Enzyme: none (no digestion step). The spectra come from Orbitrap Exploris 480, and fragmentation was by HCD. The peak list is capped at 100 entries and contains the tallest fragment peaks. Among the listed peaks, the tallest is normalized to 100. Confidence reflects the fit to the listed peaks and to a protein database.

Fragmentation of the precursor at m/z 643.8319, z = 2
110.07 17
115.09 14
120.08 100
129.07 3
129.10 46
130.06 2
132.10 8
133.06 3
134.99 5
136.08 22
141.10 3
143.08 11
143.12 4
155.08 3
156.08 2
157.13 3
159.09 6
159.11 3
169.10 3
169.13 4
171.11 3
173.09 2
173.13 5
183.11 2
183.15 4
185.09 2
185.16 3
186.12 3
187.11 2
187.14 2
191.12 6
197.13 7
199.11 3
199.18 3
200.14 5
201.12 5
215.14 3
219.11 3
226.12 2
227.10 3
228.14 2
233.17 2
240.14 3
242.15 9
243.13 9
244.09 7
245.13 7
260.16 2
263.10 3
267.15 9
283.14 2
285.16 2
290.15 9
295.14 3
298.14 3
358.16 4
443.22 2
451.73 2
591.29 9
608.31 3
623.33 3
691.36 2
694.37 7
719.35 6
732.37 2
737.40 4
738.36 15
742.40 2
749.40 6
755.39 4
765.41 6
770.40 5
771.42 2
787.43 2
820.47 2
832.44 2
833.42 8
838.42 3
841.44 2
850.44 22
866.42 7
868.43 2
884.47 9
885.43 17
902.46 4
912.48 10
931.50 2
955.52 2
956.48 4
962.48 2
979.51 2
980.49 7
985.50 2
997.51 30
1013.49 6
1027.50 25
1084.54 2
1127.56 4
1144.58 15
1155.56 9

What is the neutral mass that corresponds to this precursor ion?
Computed: 1285.649 Da. Method: (m/z − 1.00728) × 2.

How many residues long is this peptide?
Residue count: 11.

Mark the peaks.
132.10 -> y1 +I | 260.16 -> y2 +Q | 749.40 -> y6 | 850.44 -> y7 +T | 997.51 -> y8 +F | 1144.58 -> y9 +F | 608.31 -> y10^2+ +A | 143.08 -> b2 +AA | 290.15 -> b3 +F | 694.37 -> b6 +FTR | 765.41 -> b7 +A | 912.48 -> b8 +F | 1027.50 -> b9 +D | 1155.56 -> b10 +Q | 242.15 -> y2-H2O | 243.13 -> y2-NH3 | 358.16 -> y3-NH3 | 732.37 -> y6-NH3 | 833.42 -> y7-NH3 | 980.49 -> y8-NH3 | 1127.56 -> y9-NH3 | 115.09 -> a2 | 884.47 -> a8 | 191.12 -> internal AF-CO | 219.11 -> internal AF | 244.09 -> internal DQ | 263.10 -> internal FD | 267.15 -> internal FF-CO | 295.14 -> internal FF | 120.08 -> imm(F)

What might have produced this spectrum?
* AAFFTRAFDQI, 99%